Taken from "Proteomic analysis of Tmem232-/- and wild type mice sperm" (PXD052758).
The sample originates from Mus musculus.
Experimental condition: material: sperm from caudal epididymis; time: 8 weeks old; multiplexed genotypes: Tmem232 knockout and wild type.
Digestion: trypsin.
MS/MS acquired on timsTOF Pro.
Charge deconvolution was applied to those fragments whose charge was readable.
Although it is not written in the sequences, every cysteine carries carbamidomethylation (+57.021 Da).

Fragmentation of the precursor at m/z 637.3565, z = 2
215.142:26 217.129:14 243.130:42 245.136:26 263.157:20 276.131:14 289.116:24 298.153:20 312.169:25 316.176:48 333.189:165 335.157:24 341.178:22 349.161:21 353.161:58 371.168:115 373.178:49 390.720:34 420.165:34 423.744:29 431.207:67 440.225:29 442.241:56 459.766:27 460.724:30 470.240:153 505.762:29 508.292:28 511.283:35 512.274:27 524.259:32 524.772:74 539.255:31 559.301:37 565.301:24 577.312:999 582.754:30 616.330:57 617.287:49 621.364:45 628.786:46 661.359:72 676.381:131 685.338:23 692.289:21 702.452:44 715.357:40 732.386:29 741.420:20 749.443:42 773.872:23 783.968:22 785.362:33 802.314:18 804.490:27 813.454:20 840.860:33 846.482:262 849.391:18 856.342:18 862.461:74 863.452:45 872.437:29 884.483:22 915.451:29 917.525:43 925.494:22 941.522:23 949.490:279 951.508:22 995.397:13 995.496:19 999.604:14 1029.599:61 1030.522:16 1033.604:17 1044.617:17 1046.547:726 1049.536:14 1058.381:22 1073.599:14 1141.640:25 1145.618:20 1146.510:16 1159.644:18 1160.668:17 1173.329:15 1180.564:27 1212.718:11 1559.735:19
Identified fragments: 333.189 y2+ +WK | 577.312 y4+ +PF | 676.381 y5+ +V | 862.461 y6+ +W | 949.490 y7+ +S | 1046.547 y8+ +P | 1145.618 y9+ +V | 941.522 b8+ | 559.301 y4-H2O+ | 353.161 PSW-H2O internal | 371.168 PSW internal | 431.207 PFW internal | 470.240 VPSW internal
Best match: KVPSWVPFWK [very strong, 99%]
Formula: C66H92N14O12
Monoisotopic mass: 1272.7019 Da
Cleavages seen: 7 of 9
Protein match: Tsc22 domain family, member 4 (Tsc22d4, D3Z6V5)
Organism: Mus musculus
Neutral mass: 1272.698 Da
Order not fixed by the main ion series: P7-F8, W9-K10